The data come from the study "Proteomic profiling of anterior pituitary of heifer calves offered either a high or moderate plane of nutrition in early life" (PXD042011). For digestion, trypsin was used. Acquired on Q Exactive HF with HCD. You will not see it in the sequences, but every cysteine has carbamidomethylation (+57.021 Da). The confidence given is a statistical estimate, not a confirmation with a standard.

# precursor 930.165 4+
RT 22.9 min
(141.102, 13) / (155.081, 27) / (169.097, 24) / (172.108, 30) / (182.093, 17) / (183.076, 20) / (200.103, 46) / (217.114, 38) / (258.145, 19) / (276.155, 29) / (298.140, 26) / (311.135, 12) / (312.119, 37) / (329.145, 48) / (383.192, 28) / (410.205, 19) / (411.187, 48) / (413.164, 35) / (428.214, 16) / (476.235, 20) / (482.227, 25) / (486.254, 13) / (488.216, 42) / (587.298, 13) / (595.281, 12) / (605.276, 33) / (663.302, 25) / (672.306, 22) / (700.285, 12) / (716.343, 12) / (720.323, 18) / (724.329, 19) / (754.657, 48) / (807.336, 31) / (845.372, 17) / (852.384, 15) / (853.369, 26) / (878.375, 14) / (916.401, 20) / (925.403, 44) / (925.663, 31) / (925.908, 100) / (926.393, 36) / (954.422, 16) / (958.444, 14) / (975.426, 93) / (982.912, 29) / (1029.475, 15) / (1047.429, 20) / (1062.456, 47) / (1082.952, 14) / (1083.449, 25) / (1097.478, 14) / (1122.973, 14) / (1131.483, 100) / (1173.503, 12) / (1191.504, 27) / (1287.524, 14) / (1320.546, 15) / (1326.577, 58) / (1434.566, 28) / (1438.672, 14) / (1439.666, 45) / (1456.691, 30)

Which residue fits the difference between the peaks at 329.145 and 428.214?
The gap equals 99.069 and corresponds to valine (V), which has a residue mass of 99.068.

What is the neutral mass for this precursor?
With 1.00728 as the proton mass, (m/z − 1.00728) × 4 = 3716.631 Da.

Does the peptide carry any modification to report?
Affirmative: deamidation on N17.

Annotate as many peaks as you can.
141.102 (PA-CO internal), 169.097 (PA internal), 172.108 (a(2)), 182.093 (b(2)-H2O), 183.076 (b(2)-NH3), 200.103 (b(2)), 258.145 (y(2)-H2O), 276.155 (y(2)), 298.140 (PAE internal), 311.135 (b(3)-H2O), 312.119 (b(3)-NH3), 329.145 (b(3)), 410.205 (b(4)-H2O), 411.187 (b(4)-NH3), 413.164 (PAEN(+0.98) internal), 428.214 (b(4)), 476.235 (y(4)), 482.227 (b(5)-NH3), 486.254 (KEDL internal), 488.216 (y(9)++), 595.281 (b(6)-H2O), 605.276 (y(5)), 663.302 (b(12)-H2O++), 672.306 (b(12)++), 724.329 (b(7)-NH3), 754.657 (y(21)+++), 807.336 (y(7)), 852.384 (b(8)-H2O), 853.369 (b(8)-NH3), 878.375 (y(8)), 916.401 (y(25)+++), 925.403 (y(17)++), 925.663 (precursor-H2O++++), 925.908 (precursor-NH3++++), 954.422 (b(9)-NH3), 975.426 (y(9)), 982.912 (y(18)++), 1047.429 (y(19)++), 1062.456 (y(10)), 1082.952 (y(20)++), 1083.449 (y(20)++ isotope), 1097.478 (y(30)+++), 1122.973 (y(21)-NH3++), 1131.483 (y(21)++), 1191.504 (y(11)), 1320.546 (y(12)), 1326.577 (b(12)-NH3), 1438.672 (b(13)-H2O), 1439.666 (b(13)-NH3), 1456.691 (b(13))

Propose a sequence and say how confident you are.
QAEVANQETKEDLPAEN(+0.98)GETKNEESPASDEAEEK, high

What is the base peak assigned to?
The ion precursor-NH3++++ gives the peak at m/z 925.908; it corresponds to the whole peptide after loss of ammonia.